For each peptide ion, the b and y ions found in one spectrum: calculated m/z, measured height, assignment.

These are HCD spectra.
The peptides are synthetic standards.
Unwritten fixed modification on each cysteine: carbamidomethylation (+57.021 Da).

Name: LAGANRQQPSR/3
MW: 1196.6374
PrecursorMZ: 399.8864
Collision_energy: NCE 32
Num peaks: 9
175.119 85 y1
185.128 77 b2
359.204 103 y3
443.236 39 y7^2
478.755 32 y8^2
487.262 26 y4
507.265 999 y9^2
542.784 916 y10^2
615.321 47 y5

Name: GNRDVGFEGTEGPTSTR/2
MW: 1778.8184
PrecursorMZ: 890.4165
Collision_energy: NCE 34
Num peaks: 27
172.072 118 b2
175.119 499 y1
276.167 88 y2
328.173 223 b3
363.199 93 y3
443.200 456 b4
542.268 118 b5
561.299 94 y5
599.290 83 b6
618.321 999 y6
746.358 144 b7
747.363 174 y7
804.884 83 y15^2
848.411 113 y8
875.401 488 b8
905.432 757 y9
932.422 76 b9
1033.470 118 b10
1034.475 292 y10
1162.512 512 b11
1181.543 191 y11
1219.534 271 b12
1238.565 667 y12
1337.633 354 y13
1417.634 85 b14
1452.660 239 y14
1605.714 48 b16

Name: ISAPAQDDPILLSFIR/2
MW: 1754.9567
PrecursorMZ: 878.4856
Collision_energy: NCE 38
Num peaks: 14
175.119 227 y1
201.123 124 b2
435.271 52 y3
522.303 157 y4
635.388 156 y5
748.472 127 y6
778.428 46 y14^2
861.556 76 y7
958.608 999 y8
1073.635 211 y9
1188.662 210 y10
1316.721 138 y11
1387.758 118 y12
1484.811 85 y13

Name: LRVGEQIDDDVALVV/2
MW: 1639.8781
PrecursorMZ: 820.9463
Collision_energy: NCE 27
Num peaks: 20
118.086 13 y1
217.155 255 y2
270.192 42 b2
330.239 36 y3
369.261 11 b3
401.276 14 y4
555.325 23 b5
571.278 182 b10^2
620.812 367 b11^2
656.331 999 b12^2
683.383 56 b6
712.873 465 b13^2
762.407 89 b14^2
796.468 51 b7
911.495 38 b8
1026.521 25 b9
1141.548 116 b10
1240.617 126 b11
1311.654 473 b12
1424.738 328 b13

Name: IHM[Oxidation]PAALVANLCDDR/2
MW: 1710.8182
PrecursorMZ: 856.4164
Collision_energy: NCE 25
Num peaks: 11
251.150 409 b2
290.146 68 y2
398.186 528 b3
731.345 196 y13^2
799.874 195 y14^2
863.368 126 y7
962.436 80 y8
1075.520 83 y9
1146.557 50 y10
1314.647 999 y12
1461.682 265 y13